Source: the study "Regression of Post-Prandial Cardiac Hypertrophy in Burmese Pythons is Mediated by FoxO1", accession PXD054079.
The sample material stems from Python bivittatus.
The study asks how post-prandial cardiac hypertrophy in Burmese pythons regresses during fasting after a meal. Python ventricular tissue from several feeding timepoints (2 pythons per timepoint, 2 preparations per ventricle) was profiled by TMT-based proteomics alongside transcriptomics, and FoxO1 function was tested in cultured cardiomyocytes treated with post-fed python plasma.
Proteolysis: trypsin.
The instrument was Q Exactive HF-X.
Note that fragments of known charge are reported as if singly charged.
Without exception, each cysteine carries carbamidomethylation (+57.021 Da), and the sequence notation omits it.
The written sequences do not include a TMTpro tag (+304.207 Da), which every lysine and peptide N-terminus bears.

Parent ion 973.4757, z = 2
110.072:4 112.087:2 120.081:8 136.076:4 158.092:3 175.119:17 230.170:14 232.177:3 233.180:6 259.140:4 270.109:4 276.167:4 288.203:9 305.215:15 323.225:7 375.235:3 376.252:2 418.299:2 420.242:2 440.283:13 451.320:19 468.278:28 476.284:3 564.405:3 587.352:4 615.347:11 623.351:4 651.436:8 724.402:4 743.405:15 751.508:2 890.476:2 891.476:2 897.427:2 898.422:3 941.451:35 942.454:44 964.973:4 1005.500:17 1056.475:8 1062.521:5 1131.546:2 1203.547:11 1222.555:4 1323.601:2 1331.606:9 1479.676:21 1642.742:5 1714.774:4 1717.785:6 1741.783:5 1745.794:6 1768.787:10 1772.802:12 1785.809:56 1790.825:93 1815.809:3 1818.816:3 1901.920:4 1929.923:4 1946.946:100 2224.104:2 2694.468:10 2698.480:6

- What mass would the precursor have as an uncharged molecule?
  1944.937 Da, which is the difference m/z − 1.00728 multiplied by 2.

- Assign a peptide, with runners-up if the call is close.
  YFQFDGCTFTVTR
Estimated probability: 99%
Next best: none

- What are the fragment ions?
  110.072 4 ?
112.087 2 R-17 immonium
120.081 8 F immonium
136.076 4 Y immonium
158.092 3 y1-17
175.119 17 y1
230.170 14 ?
232.177 3 ?
233.180 6 ?
259.140 4 y2-17
270.109 4 ?
276.167 4 y2
288.203 9 ?
305.215 15 tag ion
323.225 7 ?
375.235 3 y3
376.252 2 ?
418.299 2 ?
420.242 2 ?
440.283 13 a1
451.320 19 ?
468.278 28 b1
476.284 3 y4
564.405 3 ?
587.352 4 a2
615.347 11 b2
623.351 4 y5
651.436 8 ?
724.402 4 y6
743.405 15 b3
751.508 2 ?
890.476 2 b4
891.476 2 b4 isotope
897.427 2 ?
898.422 3 ?
941.451 35 y8
942.454 44 ?
964.973 4 ?
1005.500 17 b5
1056.475 8 y9
1062.521 5 b6
1131.546 2 ?
1203.547 11 y10
1222.555 4 b7
1323.601 2 b8
1331.606 9 y11
1479.676 21 ?
1642.742 5 ?
1714.774 4 ?
1717.785 6 ?
1741.783 5 ?
1745.794 6 ?
1768.787 10 ?
1772.802 12 ?
1785.809 56 ?
1790.825 93 ?
1815.809 3 ?
1818.816 3 ?
1901.920 4 ?
1929.923 4 ?
1946.946 100 ?
2224.104 2 ?
2694.468 10 ?
2698.480 6 ?

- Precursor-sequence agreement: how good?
  The calculated value is m/z 973.4755, and the resulting error is +0.2 ppm.

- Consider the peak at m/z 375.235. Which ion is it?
  The m/z 375.235 peak is y3, meaning the last 3 residues (VTR), charge 1+.